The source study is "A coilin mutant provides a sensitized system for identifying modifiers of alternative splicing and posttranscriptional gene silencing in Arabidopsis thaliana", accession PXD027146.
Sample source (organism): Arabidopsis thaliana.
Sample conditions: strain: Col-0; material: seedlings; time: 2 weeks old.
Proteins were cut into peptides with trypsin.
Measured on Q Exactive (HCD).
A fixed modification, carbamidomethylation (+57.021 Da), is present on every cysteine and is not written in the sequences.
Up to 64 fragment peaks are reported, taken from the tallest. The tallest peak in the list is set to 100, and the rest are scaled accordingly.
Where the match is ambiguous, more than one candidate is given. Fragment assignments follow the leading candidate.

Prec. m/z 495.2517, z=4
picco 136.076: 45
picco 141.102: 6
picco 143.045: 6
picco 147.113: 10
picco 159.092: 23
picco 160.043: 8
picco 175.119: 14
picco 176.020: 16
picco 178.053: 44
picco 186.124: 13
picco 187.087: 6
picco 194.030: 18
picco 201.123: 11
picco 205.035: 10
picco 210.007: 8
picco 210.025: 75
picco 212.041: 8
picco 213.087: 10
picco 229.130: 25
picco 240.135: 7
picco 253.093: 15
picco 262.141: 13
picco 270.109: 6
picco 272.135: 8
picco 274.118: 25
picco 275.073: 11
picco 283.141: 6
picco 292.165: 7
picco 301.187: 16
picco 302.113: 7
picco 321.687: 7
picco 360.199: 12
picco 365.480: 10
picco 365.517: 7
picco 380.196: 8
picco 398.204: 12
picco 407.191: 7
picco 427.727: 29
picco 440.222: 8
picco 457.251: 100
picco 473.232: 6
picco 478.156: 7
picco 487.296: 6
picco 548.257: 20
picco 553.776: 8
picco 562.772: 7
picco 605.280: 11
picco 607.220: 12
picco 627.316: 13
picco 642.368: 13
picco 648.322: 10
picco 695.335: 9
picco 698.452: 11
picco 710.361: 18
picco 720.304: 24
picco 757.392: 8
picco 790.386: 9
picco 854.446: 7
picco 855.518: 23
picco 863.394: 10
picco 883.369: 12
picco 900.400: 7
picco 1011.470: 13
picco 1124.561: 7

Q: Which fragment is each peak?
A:
- imm(Y), 136.08
- imm(W), 159.09
- y1, 175.12
- int. GK, 186.12
- int. PD, 213.09
- y4++, 229.13
- int. PDG, 270.11
- y2-NH3, 272.14
- a2, 274.12
- int. PAN, 283.14
- int. YK, 292.17
- b2, 302.11
- y6++, 321.69
- y3, 360.20
- int. PDGK, 398.20
- int. DYK, 407.19
- y8++, 427.73
- y4-NH3, 440.22
- y4, 457.25
- b8-H2O++, 553.78
- b8++, 562.77
- b4, 605.28
- y6, 642.37
- b5, 720.30
- y7, 757.39
- y8, 854.45
- b6, 883.37
- b7, 1011.47
- b8, 1124.56

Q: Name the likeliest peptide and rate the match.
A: {"DWFRDYKIPDGKPANR": "near certain"}

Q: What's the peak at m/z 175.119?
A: The identity of the m/z 175.119 peak is y1: the last residue (R), charge 1+.

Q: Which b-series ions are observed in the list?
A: b2, b4, b5, b6, b7 and b8.

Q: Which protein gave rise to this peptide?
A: Soluble inorganic pyrophosphatase 6, chloroplastic (PPA6, Q9LXC9), residues 245 to 260; the same sequence is also encoded elsewhere (other genes: 1).

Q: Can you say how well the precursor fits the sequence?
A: The calculated m/z comes out at 495.2537, for an error of -4.0 ppm.